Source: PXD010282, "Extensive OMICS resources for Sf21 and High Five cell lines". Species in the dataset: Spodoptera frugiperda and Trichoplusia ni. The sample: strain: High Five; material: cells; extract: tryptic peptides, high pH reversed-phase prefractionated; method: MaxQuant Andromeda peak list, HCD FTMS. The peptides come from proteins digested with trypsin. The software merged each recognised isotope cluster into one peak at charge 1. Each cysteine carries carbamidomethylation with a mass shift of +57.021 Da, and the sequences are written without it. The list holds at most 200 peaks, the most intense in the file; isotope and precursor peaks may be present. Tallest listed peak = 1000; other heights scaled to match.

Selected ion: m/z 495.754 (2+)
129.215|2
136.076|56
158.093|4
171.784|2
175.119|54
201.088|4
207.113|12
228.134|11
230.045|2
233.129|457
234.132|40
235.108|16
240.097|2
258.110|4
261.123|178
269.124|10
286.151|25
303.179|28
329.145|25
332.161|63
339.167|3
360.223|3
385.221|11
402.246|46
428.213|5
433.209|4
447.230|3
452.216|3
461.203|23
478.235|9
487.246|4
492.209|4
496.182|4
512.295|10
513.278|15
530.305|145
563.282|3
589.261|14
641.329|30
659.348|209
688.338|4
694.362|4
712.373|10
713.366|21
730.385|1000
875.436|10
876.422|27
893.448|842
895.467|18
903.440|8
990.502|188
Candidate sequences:
  PYAEQVQR | 99%
Molecular formula: C43H67N13O14 | Measured neutral mass: 989.493 Da
Fragment assignments: y6 730.385, y7 893.448, a2 233.129, y5 659.348, parent 990.502, b2 261.123, y4 530.305, b3 332.161, Imm-Y 136.076, y1 175.119, y3 402.246, a2 isotope 234.132, y2 303.179, y7-NH3 876.422, int. AEQ 329.145, y2-NH3 286.151, b4 461.203, int. YA 235.108, y4-NH3 513.278, b5 589.261, int. YA-CO 207.113, int. QV 228.134, y3-NH3 385.221, y6-H2O 712.373, y4-H2O 512.295, y7-H2O 875.436, int. AEQV 428.213, int. AE 201.088, int. YAEQ 492.209, y1-NH3 158.093, a4 433.209, int. EQ 258.110, y7 2+ 447.230, int. EQ-H2O 240.097